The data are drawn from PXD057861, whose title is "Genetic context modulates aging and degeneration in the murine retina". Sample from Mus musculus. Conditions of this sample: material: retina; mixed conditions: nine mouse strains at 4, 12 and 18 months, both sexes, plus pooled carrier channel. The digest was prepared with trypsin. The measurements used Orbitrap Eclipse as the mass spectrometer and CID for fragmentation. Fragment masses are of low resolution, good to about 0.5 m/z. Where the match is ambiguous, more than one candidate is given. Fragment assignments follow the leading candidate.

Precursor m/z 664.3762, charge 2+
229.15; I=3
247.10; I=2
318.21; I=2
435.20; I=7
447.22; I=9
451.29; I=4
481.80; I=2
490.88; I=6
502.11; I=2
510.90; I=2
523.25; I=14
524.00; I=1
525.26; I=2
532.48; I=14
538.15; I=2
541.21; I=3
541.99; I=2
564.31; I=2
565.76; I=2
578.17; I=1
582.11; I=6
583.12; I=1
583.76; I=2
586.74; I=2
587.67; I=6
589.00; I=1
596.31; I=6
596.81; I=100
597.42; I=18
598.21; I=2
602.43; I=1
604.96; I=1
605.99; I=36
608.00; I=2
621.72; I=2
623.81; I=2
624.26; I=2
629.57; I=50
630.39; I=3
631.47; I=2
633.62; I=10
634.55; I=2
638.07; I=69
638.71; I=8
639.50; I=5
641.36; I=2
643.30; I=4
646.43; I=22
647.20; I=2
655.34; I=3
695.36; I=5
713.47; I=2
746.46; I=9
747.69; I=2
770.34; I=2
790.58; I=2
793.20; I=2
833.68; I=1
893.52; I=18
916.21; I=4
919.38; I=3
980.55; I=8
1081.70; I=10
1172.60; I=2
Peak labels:
y2+	247.10
y4+	435.20
y6+	695.36
b4+	746.46
b5+	893.52
b6+	980.55
b7+	1081.70
y2-H2O+	229.15
prec-H2O++	655.34
What it could be:
  [TMTpro]-QSILFSTEV [90%]
Mods: a TMTpro tag on the N-terminus | Chemical formula: C54[13C]7H99N11[15N]2O19 | Calculated monoisotopic mass: 1326.7356 Da | Matched intensity: 12% | Protein: Breakpoint cluster region protein (Bcr, Q6PAJ1) | Protein's organism: Mus musculus | Observed mass: 1326.738 Da